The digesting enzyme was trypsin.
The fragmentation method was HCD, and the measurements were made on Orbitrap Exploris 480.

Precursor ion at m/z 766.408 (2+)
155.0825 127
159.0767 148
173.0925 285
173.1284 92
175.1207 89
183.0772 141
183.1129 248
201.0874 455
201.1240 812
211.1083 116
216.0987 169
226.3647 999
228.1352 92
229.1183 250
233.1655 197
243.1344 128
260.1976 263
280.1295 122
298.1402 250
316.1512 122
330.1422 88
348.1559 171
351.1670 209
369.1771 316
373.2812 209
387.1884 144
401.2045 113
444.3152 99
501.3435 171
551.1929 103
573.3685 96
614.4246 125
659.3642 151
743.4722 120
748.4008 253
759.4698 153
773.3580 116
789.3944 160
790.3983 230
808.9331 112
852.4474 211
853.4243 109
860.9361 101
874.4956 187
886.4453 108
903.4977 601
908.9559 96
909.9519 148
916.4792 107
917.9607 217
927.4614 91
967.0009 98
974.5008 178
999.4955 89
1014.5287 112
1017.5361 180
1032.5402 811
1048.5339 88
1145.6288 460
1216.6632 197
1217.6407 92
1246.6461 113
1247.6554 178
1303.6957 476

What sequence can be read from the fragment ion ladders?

The precursor at m/z 766.408, charge 2+, has a neutral mass of 1530.801 Da.

With water plus a proton (19.018) as the starting point, the y ladder from the C-terminus reads:
y2 260.1976: +241.1798 = possibly K + L/I (order not shown)
y3 373.2812: +113.0836 = L/I
y4 501.3435: +128.0623 = Q
y5 614.4246: +113.0811 = L/I
y6 743.4722: +129.0476 = E
y7 903.4977: +160.0255 = C(+57.02)
y8 1032.5402: +129.0425 = E
y9 1145.6288: +113.0886 = L/I
y10 1216.6632: +71.0344 = A
y11 1303.6957: +87.0325 = S
Beyond the last y ion, up to the whole peptide (MH+): 228.11 = possibly D + L/I, or E + V, or M + P (order not shown)

The b series goes from the N-terminus, and its starting value is a proton (1.007):
b2 229.1183: +228.1110 = possibly D + L/I, or E + V, or M + P (order not shown)
b3 316.1512: +87.0329 = S
b4 387.1884: +71.0372 = A

Together the steps give (228.1110 Da)SALEC(+57.02)ELQL(241.1798 Da), with each open stretch written as its mass. I and L are not distinguished.

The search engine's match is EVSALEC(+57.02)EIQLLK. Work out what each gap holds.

Gap 228.1110 -> EV (228.111)
Gap 241.1798 -> LK (241.179)
The peptide's calculated mass is 1530.796 Da.

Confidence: high
Peak assignments:
y2	260.1976
y3	373.2812
y4	501.3435
y5	614.4246
y6	743.4722
y7	903.4977
y8	1032.5402
y9	1145.6288
y10	1216.6632
y11	1303.6957
b2	229.1183
b3	316.1512
b4	387.1884
y8-H2O	1014.5287
b2-H2O	211.1083
b3-H2O	298.1402
b4-H2O	369.1771
a2	201.1240
internal SA	159.0767
internal LE	243.1344
internal SALE	401.2045